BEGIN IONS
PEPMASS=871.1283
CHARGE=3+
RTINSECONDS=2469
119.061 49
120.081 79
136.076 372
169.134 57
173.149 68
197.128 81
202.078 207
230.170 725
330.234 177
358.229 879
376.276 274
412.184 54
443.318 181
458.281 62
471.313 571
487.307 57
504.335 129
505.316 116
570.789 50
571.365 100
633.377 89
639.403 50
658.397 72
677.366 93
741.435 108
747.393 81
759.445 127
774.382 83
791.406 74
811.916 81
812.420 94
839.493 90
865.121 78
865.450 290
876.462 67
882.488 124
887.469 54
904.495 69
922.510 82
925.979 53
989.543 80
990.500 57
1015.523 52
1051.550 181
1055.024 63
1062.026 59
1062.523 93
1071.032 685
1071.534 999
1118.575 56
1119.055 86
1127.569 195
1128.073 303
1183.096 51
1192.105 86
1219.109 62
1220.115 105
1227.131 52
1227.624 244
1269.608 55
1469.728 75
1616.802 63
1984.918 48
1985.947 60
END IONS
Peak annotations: 376.276 (y1 +K(tmt)); 504.335 (y2 +Q); 633.377 (y3 +E); 876.462 (y5 +NE); 989.543 (y6 +L); 570.789 (y7(2+) +E(na)); 1269.608 (y8 +E); 1469.728 (y10 +SI); 1616.802 (y11 +F); 865.450 (y12(2+) +I); 1071.032 (y16(2+)); 1127.569 (y17(2+) +I); 358.229 (b1 +(tmt)-Q); 471.313 (b2 +I); 639.403 (b4 +PA); 882.488 (b6 +NE); 487.307 (y2-NH3); 1062.026 (y16-H2O(2+)); 1062.523 (y16-NH3(2+)); 1118.575 (y17-H2O(2+)); 1119.055 (y17-NH3(2+)); 330.234 (a1); 443.318 (a2); 865.121 (precursor-H2O(3+)); 412.184 (internal PANE); 120.081 (imm F); 230.170 (cleaved tag); 1071.534 (y16(2+) iso1); 1128.073 (y17(2+) iso1)
Interpretation: (tmt)-QIPANEIFSIEELNEEQK(tmt) plus a sodium ion in place of a proton (+21.982 Da), site not determined, 90%
Protein: Acyl-CoA dehydrogenase (EU348_21935, A0A411DTL8) | Residues: 13-30 | Precursor neutral mass: 2610.363 Da

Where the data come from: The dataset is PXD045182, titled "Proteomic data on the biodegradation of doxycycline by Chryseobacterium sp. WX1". The sample material stems from Chryseobacterium sp. P567. Experimental condition: strain: WX1; material: cells; time: 24 h; medium: doxycycline degradation medium. Enzyme used for proteolysis: trypsin. Instrument: Orbitrap Exploris 480, HCD.